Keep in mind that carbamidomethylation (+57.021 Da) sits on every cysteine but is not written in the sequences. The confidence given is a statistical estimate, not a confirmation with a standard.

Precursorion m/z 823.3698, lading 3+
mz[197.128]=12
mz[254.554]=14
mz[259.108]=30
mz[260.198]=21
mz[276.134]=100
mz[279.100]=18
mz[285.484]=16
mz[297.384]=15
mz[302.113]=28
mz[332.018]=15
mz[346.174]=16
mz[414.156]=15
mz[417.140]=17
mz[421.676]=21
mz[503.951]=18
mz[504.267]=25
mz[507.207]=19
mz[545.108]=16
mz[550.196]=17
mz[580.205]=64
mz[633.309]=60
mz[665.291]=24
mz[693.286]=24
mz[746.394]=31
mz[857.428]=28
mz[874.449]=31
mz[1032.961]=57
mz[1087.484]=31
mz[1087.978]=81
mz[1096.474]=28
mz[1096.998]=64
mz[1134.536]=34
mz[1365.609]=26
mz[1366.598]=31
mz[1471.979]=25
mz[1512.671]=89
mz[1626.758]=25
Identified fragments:
260.198 → y2
504.267 → y4
633.309 → y5
746.394 → y6
874.449 → y7
1134.536 → y9
1365.609 → y11
1512.671 → y12
276.134 → b2
421.676 → b7^2
857.428 → y7-NH3
1087.484 → y18-H2O^2
1087.978 → y18-NH3^2
259.108 → b2-NH3
Proposed peptide: FQQDDAHIFCAMEQIEDEIK picked at isotope +1 (fairly high, 90%)
Modified residues: only the fixed ones
Chemical formula: C106H159N27O37S2
Theoretical neutral mass: 2466.0832 Da
Intensity explained: 51%
Bonds covered: 10 of 19
Species: Homo sapiens
Observed mass: 2467.088 Da (M+1 peak)

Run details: The sample was taken from Homo sapiens. The sample: run type: fraction series; strain: Hep3B; material: cells; health: hepatocellular carcinoma; method: Q Exactive, data-dependent LC-MS/MS; fraction: fraction 1. How were the ions fragmented? By HCD.